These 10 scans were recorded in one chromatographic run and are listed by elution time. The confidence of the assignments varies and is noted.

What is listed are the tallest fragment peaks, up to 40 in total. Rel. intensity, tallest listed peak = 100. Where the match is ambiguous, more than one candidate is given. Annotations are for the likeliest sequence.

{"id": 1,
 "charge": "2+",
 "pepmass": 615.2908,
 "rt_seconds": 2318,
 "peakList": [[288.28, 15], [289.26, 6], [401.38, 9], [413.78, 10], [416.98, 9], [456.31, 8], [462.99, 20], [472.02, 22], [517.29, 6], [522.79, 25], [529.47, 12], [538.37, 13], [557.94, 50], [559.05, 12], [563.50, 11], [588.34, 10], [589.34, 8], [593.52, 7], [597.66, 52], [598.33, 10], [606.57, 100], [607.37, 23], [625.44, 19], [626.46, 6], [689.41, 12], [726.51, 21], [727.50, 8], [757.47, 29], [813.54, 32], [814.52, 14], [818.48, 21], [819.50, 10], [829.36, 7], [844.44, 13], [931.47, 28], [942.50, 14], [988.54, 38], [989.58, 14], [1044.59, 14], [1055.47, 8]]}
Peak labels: 288.28 (y2 +LR), 401.38 (y3 +I), 538.37 (y4 +H), 625.44 (y5 +S), 726.51 (y6 +T), 813.54 (y7 +S), 529.47 (y9++ +DE), 557.94 (y10++ +G), 829.36 (b8), 1055.47 (b10 +IL), 588.34 (b6-NH3), 472.02 (y8++ or b9++), 942.50 (y8 or b9), 606.57 (p-H2O++), 626.46 (y5 M+1), 727.50 (y6 M+1), 814.52 (y7 M+1)
Proposed sequence: N[Deamidated]GDESTSHILR (0.98)
Mods: deamidation on N1 | Matched intensity: 48%

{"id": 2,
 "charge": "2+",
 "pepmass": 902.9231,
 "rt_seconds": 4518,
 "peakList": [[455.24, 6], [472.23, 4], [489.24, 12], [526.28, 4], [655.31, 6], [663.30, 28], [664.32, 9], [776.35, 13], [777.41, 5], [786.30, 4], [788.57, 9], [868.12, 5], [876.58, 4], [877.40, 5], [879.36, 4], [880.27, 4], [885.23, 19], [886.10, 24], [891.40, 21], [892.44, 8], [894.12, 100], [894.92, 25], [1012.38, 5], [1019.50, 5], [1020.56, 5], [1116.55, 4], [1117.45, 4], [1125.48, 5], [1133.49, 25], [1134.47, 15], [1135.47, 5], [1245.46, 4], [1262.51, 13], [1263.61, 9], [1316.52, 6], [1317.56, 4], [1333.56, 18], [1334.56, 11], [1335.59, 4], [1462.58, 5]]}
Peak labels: 489.24 (y4), 663.30 (y5 +C[Propionamide]), 776.35 (y6 +L), 891.40 (y7 +D), 1019.50 (y8 +Q), 1133.49 (y9 +N), 1262.51 (y10 +E), 1333.56 (y11 +A), 1462.58 (y12 +E), 788.57 (y13++ +L), 786.30 (b7), 1116.55 (y9-NH3), 1245.46 (y10-NH3), 455.24 (b4-NH3), 526.28 (b5-NH3), 655.31 (b6-NH3), 1012.38 (b9-NH3), 1125.48 (b10-NH3), 894.12 (p-H2O++), 664.32 (y5 M+1), 777.41 (y6 M+1), 892.44 (y7 M+1), 1134.47 (y9 M+1), 1263.61 (y10 M+1), 1334.56 (y11 M+1)
Proposed sequence: QTLEAENQDLC[Propionamide]NDLK (0.90)
Mods: propionamide on C11 | Matched intensity: 74% | Species: Magallana gigas

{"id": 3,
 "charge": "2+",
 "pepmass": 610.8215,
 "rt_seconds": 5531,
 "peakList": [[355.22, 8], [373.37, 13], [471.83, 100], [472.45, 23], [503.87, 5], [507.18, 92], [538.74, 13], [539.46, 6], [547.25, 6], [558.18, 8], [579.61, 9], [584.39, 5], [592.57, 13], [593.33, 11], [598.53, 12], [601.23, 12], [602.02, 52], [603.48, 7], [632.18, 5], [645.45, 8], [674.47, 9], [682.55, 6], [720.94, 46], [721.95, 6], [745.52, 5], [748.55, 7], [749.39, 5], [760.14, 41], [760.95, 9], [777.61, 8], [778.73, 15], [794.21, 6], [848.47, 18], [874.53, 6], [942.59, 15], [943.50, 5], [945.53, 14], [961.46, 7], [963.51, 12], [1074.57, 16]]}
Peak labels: 373.37 (y3 +IIK), 472.45 (y4 +V), 603.48 (y5 +M), 674.47 (y6 +A), 963.51 (y8 +DC[Propionamide]), 538.74 (y9++ +L), 547.25 (b5), 749.39 (b7 +AM), 961.46 (b9 +VI), 1074.57 (b10 +I), 945.53 (y8-H2O), 355.22 (b4-H2O), 848.47 (b8 or y7), 602.02 (p-H2O++)
Proposed sequence: GSLDC[Propionamide]AMVIIK (0.70); other (0.30)

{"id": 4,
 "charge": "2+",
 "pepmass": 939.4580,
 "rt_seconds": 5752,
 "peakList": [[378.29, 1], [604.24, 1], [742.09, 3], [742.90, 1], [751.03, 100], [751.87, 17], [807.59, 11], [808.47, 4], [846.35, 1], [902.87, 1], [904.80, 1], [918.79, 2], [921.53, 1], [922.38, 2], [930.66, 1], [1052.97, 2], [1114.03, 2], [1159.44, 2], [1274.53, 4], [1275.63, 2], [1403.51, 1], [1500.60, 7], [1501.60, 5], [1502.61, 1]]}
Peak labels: 846.35 (y7), 1159.44 (y10 +GQQ), 1500.60 (y13 +PEN[Deamidated]), 751.03 (y13++), 807.59 (y14++ +I), 1403.51 (b12), 1501.60 (y13 M+1)
Proposed sequence: TYIPEN[Deamidated]GQQLEESIQK (0.90)
Mods: deamidation on N6 | Matched intensity: 73%

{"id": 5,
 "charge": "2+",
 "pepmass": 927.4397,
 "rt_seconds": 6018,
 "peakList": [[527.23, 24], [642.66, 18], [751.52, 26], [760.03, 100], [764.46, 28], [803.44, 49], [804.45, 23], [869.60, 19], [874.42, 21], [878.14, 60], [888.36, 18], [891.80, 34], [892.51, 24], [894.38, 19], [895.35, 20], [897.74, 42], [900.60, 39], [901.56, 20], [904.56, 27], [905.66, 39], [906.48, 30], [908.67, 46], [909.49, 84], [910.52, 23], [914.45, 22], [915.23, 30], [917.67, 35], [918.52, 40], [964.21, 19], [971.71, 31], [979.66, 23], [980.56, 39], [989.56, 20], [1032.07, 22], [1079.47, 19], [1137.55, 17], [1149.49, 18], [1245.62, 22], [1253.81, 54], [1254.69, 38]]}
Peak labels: 905.66 (y7), 878.14 (y15++), 888.36 (y7-NH3), 989.56 (y8-NH3), 918.52 (p-H2O++)
Proposed sequence: VVSDWSSSTTWN[Deamidated]QSIR (0.20); VVSDWSSSTTWNQ[Deamidated]SIR (0.10); C[Carbamidomethyl]SPYTVDVGDKSQIER (0.05); other (0.65)

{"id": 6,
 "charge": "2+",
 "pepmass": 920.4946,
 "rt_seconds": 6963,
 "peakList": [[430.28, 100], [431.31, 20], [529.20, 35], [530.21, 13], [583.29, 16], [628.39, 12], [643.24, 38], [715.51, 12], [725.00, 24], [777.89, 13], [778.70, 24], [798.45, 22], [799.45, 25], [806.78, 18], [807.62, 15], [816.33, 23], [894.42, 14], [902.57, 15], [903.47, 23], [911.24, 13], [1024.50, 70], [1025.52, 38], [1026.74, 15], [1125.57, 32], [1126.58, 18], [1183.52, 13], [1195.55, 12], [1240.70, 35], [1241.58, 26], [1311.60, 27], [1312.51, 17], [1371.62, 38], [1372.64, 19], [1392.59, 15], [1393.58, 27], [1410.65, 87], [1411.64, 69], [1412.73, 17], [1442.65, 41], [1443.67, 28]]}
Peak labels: 430.28 (y4), 529.20 (y5 +V), 628.39 (y6 +V), 798.45 (y8 +GL), 1024.50 (y10 +PE), 1125.57 (y11 +T), 1240.70 (y12 +D), 1371.62 (y13 +M), 1442.65 (y14 +A), 778.70 (y15++ +I), 806.78 (y16++ +G), 816.33 (b8), 1311.60 (b13), 1410.65 (b14 +V), 583.29 (b6-NH3), 1195.55 (b12-NH3), 1392.59 (b14-H2O), 1393.58 (b14-NH3), 911.24 (p-H2O++), 431.31 (y4 M+1), 530.21 (y5 M+1), 1025.52 (y10 M+1), 1126.58 (y11 M+1), 1241.58 (y12 M+1), 1312.51 (b13 M+1), 1372.64 (y13 M+1), 1411.64 (b14 M+1), 1443.67 (y14 M+1)
Proposed sequence: NIGIAMDTPEGLVVPSVK (0.99)
Mods: none | Matched intensity: 80%

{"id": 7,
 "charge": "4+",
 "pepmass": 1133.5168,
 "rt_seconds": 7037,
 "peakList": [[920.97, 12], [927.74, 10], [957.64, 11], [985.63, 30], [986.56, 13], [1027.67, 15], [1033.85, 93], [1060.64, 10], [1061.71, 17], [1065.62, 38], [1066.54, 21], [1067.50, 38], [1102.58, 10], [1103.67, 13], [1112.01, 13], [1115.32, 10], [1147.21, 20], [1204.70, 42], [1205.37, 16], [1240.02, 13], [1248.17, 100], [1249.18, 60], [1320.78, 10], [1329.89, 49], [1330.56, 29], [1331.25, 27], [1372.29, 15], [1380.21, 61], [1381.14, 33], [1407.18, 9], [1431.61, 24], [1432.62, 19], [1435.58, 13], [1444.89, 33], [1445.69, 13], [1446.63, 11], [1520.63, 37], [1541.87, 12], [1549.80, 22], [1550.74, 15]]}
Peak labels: 985.63 (y18++), 1065.62 (y19++ +C[Carbamidomethyl]), 1147.21 (y20++ +Y), 1204.70 (y21++ +D), 1248.17 (y22++ +S), 1329.89 (y23++ +Y), 1380.21 (y24++ +T), 1444.89 (y25++ +E), 1549.80 (y27++ +PI), 1033.85 (y27+++), 1067.50 (y28+++ +T), 1102.58 (b10), 1330.56 (b12 +LD), 1431.61 (b13 +T), 1432.62 (b13 M+1)
Proposed sequence: AKNWASSLDELDTPIETYSDYC[Carbamidomethyl]PTVAAGTDKHEYTSYSSR picked at isotope +2 (0.85); other (0.15)
Mods: carbamidomethylation on C22 | Matched intensity: 59%

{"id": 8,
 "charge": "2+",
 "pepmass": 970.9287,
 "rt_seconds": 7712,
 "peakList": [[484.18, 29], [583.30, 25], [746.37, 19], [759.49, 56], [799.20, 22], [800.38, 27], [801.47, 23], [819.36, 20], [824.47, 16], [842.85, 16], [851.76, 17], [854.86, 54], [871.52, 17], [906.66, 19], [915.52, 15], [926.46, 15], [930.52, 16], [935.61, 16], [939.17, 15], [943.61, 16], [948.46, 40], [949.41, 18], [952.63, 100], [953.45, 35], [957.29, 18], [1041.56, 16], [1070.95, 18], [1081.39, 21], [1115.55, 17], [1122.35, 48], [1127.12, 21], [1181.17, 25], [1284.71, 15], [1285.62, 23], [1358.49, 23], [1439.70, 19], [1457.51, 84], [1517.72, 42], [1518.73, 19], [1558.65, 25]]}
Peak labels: 484.18 (y5), 583.30 (y6 +V), 746.37 (y7 +Y), 1122.35 (y10 +FDN), 1285.62 (y11 +Y), 819.36 (b7), 1081.39 (b9 +FD), 1358.49 (b11 +NY), 1457.51 (b12 +V), 1558.65 (b13 +T), 957.29 (y9-H2O), 948.46 (b8-H2O), 1439.70 (b12-H2O)
Proposed sequence: TLPSQEYFDNYVTGSGY (0.90)
Mods: none | Matched intensity: 36%

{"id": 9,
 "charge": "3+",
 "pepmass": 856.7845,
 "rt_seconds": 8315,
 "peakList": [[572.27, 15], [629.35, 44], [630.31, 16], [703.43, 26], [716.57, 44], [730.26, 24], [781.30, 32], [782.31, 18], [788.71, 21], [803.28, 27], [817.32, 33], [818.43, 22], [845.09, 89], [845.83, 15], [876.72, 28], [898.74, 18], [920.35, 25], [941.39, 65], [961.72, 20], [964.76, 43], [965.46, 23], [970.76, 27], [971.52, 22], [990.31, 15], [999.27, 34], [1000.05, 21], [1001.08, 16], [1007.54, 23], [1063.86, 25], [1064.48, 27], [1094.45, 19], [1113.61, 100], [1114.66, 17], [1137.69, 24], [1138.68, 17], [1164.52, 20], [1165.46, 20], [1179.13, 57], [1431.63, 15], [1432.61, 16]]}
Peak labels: 572.27 (y5), 629.35 (y6 +G), 730.26 (y7 +T), 817.32 (y8 +S), 964.76 (y9 +F), 1164.52 (y11 +AE), 1431.63 (y14 +PAV), 716.57 (y14++), 1137.69 (b11), 803.28 (b16++), 876.72 (b17++ +F), 920.35 (b18++ +S), 970.76 (b19++ +T), 999.27 (b20++ +G), 1063.86 (b21++ +E), 1179.13 (b23++ +VM), 1007.54 (b10-NH3), 961.72 (b19-H2O++), 990.31 (b20-H2O++), 630.31 (y6 M+1), 818.43 (y8 M+1), 1138.68 (b11 M+1), 1432.61 (y14 M+1)
Proposed sequence: TLASKPALLEIPAVAEFSTGEVMGH (0.90)
Mods: none | Matched intensity: 53%

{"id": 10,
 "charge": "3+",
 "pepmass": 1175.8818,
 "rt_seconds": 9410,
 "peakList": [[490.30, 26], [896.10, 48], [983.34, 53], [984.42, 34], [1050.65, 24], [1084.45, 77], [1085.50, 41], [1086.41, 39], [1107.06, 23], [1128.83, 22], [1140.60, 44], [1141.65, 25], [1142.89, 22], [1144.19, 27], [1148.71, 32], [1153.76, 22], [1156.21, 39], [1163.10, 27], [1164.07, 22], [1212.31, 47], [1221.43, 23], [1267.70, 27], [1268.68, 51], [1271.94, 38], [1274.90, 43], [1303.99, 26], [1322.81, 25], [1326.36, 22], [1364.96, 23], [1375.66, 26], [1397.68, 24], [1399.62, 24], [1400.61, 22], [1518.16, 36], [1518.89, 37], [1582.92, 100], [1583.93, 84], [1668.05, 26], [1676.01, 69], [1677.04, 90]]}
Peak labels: 896.10 (y7), 983.34 (y8 +S), 1084.45 (y9 +T), 1399.62 (y12 +SDL), 1375.66 (b13), 1107.06 (b20++), 1221.43 (b22++ +DL), 1271.94 (b23++ +T), 1582.92 (b28++), 1676.01 (b30++ +SV), 1212.31 (b22-H2O++), 490.30 (y4 or b5), 1518.16 (y26++ or b27++), 984.42 (y8 M+1), 1085.50 (y9 M+1), 1400.61 (y12 M+1)
Proposed sequence: GLATFSLTEDVLKDEYDDLSDLTSM[Oxidation]QMESVR picked at isotope +1 (0.90)
Mods: oxidation on M25 | Matched intensity: 46%

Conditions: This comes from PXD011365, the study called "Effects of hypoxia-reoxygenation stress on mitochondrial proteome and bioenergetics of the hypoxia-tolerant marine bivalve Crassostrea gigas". Biological source: Magallana gigas. Sample details: material: gill mitochondria; extract: phosphoprotein-enriched mitochondrial proteins. Proteolytic enzyme: trypsin. Fragmentation was done with CID. Fragments were measured at unit resolution, so match them within 0.5 m/z.